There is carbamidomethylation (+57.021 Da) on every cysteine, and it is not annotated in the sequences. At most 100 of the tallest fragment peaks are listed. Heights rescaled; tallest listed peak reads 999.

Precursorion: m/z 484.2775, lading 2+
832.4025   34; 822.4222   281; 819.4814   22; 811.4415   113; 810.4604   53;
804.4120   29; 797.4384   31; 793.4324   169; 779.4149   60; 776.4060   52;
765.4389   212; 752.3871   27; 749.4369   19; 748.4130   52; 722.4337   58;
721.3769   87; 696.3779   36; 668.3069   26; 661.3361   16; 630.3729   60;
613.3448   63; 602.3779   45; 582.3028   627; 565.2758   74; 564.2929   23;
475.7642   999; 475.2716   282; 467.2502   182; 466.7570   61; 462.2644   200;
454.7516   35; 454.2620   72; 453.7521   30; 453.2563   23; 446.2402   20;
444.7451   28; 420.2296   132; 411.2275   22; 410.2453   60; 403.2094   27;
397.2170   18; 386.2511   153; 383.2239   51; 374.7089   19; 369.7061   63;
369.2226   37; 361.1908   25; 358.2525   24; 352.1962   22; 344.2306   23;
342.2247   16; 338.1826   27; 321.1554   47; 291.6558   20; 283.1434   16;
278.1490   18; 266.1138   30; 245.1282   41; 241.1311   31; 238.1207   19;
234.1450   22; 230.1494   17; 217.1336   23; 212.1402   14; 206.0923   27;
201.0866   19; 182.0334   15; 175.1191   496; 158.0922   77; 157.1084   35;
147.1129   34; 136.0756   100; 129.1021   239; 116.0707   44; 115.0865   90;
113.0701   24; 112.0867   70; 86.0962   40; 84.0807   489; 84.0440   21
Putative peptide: KTRPFYR (99%)
Modifications: none; Elemental formula: C45H70N14O10; Calculated monoisotopic mass: 966.5399 Da; Explained intensity: 70%; Bond coverage: 5 of 6; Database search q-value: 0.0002; Protein: Beta-glucosidase-like sfr2 (KIW84_040807, A0A9D4X830); Species: Pisum sativum; Residues whose order the peaks leave open: P4-F5
Peak annotations:
K-NH3 immonium 84.0807
R-NH3 immonium 112.0867
Y immonium 136.0756
y1-H2O 157.1084
y1-NH3 158.0922
y1 175.1191
b2-H2O 212.1402
internal PF-CO 217.1336
b2 230.1494
internal PF 245.1282
y4-NH3++ 283.1434
y4++ 291.6558
y2-NH3 321.1554
y2 338.1826
a3 358.2525
y5-NH3++ 361.1908
b3-NH3 369.2226
y5++ 369.7061
b3 386.2511
b6++ 397.2170
y6-H2O++ 411.2275
y6++ 420.2296
parent-H2O++ 475.2716
parent-NH3++ 475.7642
y4-H2O 564.2929
y4-NH3 565.2758
y4 582.3028
a5 602.3779
b5-NH3 613.3448
b5 630.3729
y5-NH3 721.3769
a6 765.4389
b6-NH3 776.4060
b6 793.4324
y6-NH3 822.4222

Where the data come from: Taxonomy: Lathyrus oleraceus. Proteins were subjected to digestion with trypsin. The experiment used Orbitrap Eclipse as its mass spectrometer.